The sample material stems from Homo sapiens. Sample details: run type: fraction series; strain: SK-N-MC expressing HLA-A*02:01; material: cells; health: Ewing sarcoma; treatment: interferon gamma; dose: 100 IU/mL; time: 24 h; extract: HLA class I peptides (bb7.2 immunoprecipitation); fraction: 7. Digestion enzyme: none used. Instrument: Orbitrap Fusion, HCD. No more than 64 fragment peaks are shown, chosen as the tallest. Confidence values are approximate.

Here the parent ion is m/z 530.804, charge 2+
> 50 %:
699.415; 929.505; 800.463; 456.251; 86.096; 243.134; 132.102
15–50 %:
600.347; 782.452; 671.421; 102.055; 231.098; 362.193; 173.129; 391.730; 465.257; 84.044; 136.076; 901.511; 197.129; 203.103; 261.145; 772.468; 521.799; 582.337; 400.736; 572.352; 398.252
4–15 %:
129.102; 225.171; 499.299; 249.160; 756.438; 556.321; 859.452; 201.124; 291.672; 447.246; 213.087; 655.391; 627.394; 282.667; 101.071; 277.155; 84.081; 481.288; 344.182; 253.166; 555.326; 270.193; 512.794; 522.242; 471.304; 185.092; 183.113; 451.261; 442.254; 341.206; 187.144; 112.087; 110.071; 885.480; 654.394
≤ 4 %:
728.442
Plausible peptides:
* RIQTTVTEL	99%
Formula: C45H81N13O16
Theoretical neutral mass: 1059.5924 Da
Cleavages seen: 7 of 8
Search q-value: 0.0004
From protein: Early endosome antigen 1 (EEA1, Q15075)
Measured neutral mass: 1059.593 Da
Peak assignments: 699.415: b6, 929.505: b8, 800.463: b7, 456.251: b8-H2O(2+), 86.096: Imm-L/I, 243.134: y2-H2O, 132.102: y1, 600.347: b5, 782.452: b7-H2O, 671.421: a6, 102.055: Imm-E, 231.098: int(TE), 362.193: y3, 173.129: int(TV-CO), 391.730: b7-H2O(2+), 465.257: b8(2+), 84.044: Imm-E-H2O, 901.511: a8, 203.103: int(TT), 261.145: y2, 772.468: a7, 521.799: precursor-H2O(2+), 582.337: b5-H2O, 400.736: b7(2+), 572.352: a5, 398.252: b3, 499.299: b4, 201.124: int(TV), 291.672: b5-H2O(2+), 213.087: int(TE-H2O), 101.071: Imm-Q, 481.288: b4-H2O, 344.182: y3-H2O, 253.166: b2-NH3, 270.193: b2, 471.304: a4, 185.092: int(TT-H2O), 183.113: int(TV-H2O), 341.206: b6-H2O(2+), 112.087: Imm-R-NH3